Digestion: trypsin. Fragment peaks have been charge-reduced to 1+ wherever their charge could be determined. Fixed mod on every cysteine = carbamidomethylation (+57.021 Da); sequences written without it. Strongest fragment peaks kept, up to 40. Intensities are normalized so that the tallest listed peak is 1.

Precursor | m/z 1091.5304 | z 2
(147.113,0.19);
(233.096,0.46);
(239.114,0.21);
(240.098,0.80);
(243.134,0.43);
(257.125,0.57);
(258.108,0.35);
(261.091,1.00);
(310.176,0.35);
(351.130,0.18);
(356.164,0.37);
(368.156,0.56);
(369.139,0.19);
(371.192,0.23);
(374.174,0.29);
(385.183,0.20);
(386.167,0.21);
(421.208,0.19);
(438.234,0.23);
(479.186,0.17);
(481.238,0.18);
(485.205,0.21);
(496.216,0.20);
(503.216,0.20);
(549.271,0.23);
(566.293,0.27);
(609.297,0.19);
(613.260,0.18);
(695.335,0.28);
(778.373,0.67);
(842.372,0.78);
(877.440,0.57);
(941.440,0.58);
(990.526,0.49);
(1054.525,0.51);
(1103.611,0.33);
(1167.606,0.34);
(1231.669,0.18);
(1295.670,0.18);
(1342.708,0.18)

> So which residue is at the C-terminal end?
The residue is lysine (K).

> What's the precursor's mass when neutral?
It comes to 2181.046 Da, via (m/z − 1.00728) × 2.

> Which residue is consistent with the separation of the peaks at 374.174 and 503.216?
The residue mass of glutamate (E) is 129.043, which matches the gap of 129.042.

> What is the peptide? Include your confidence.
{"EMIEQQQQLLVM(ox)EQQYK": 0.99}

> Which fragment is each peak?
{"147.113": "y1", "233.096": "a2", "240.098": "internal EQ-H2O", "243.134": "internal IE", "257.125": "internal QQ", "258.108": "internal EQ", "261.091": "b2", "310.176": "y2", "356.164": "b3-H2O", "368.156": "internal EQQ-H2O", "371.192": "internal IEQ", "374.174": "b3", "385.183": "internal QQQ", "386.167": "internal EQQ", "421.208": "y3-NH3", "438.234": "y3", "485.205": "b4-H2O", "503.216": "b4", "549.271": "y4-NH3", "566.293": "y4", "613.260": "b5-H2O", "695.335": "y5", "778.373": "y6-CH4SO", "842.372": "y6", "877.440": "y7-CH4SO", "941.440": "y7", "990.526": "y8-CH4SO", "1054.525": "y8", "1103.611": "y9-CH4SO", "1167.606": "y9", "1231.669": "y10-CH4SO", "1295.670": "y10"}

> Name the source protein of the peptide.
Uncharacterized protein LOC118276713 (LOC118276713, A0A9R0EQH3, Spodoptera frugiperda), residues 39 to 55 (other genes whose proteins hold it: 1).

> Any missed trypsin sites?
None present.